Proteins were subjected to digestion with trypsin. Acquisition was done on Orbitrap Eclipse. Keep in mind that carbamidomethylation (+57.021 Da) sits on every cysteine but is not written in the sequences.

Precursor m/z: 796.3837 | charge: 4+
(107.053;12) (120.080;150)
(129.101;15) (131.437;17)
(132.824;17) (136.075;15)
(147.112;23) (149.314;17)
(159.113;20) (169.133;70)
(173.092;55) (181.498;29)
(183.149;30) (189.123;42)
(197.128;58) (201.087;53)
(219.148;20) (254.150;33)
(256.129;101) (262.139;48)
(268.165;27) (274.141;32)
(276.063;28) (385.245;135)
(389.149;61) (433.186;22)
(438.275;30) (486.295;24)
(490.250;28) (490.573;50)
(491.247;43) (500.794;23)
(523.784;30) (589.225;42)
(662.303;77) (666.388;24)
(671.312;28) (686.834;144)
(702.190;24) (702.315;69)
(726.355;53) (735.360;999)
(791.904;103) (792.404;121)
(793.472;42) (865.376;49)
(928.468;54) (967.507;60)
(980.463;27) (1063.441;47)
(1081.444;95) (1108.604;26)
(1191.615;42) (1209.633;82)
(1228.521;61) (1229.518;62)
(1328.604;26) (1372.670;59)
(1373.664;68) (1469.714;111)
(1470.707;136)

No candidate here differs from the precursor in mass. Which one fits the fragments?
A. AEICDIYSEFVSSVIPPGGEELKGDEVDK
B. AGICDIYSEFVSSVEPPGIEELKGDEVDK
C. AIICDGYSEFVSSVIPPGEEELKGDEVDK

Answer: A, AEICDIYSEFVSSVIPPGGEELKGDEVDK. Matches (b and y ions) = 17 for A, 4 for B and 4 for C.

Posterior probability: 99%
What each peak is: 120.08 Imm-F; 129.10 y(1)-H2O+; 136.08 Imm-Y; 147.11 y(1)+; 173.09 a(2)+; 201.09 b(2)+; 256.13 internal VSS-H2O; 262.14 y(2)+; 274.14 internal VSS; 276.06 internal CD; 389.15 internal ICD; 490.25 y(4)+; 490.57 y(14)+++; 589.23 b(5)+; 662.30 y(6)+; 686.83 y(13)++; 702.32 b(6)+; 726.36 y(14)-H2O++; 735.36 y(14)++; 791.90 y(15)++; 792.40 y(15)++ 13C; 865.38 b(7)+; 928.47 y(18)++; 1063.44 b(9)-H2O+; 1081.44 b(9)+; 1228.52 b(10)+; 1229.52 b(10)+ 13C; 1372.67 y(13)+; 1373.66 y(13)+ 13C; 1469.71 y(14)+; 1470.71 y(14)+ 13C